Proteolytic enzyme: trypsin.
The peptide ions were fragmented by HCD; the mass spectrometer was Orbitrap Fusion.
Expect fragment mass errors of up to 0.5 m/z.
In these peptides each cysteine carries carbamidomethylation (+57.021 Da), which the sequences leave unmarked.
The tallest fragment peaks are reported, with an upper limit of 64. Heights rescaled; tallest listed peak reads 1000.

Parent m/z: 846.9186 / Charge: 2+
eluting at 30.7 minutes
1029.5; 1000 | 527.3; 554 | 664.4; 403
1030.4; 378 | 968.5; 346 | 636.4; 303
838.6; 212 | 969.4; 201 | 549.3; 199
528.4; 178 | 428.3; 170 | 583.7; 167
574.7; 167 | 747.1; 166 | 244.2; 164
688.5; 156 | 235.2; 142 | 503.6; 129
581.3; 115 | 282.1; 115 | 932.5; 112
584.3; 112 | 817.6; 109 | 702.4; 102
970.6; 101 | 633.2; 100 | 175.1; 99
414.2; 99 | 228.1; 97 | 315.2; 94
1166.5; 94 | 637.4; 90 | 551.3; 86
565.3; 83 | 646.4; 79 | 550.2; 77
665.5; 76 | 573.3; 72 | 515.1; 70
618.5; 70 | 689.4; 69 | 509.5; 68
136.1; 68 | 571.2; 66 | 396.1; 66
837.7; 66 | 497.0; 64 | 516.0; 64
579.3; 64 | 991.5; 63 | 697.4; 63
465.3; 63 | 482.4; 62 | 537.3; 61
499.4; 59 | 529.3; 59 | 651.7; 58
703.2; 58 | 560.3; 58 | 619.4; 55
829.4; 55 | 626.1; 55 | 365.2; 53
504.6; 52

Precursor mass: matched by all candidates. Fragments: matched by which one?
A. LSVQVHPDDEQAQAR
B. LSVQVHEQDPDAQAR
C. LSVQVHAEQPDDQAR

A, which is LSVQVHPDDEQAQAR. Matched b and y ions per candidate: 17 for A, 12 for B and 13 for C.

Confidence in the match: 99%
Assignments: y9 = 1029.5; b5 = 527.3; b6 = 664.4; y9 iso1 = 1030.4; a6 = 636.4; b5 iso1 = 528.4; b4 = 428.3; y13^2+ = 747.1; y12-H2O^2+ = 688.5; b3-H2O = 282.1; y8 = 932.5; y6 = 702.4; y11^2+ = 633.2; y1 = 175.1; y2-H2O = 228.1; y10 = 1166.5; b6-H2O = 646.4; b6 iso1 = 665.5; y5 = 573.3; b5-H2O = 509.5; b9 = 991.5; y12^2+ = 697.4; a5 = 499.4; y6 iso1 = 703.2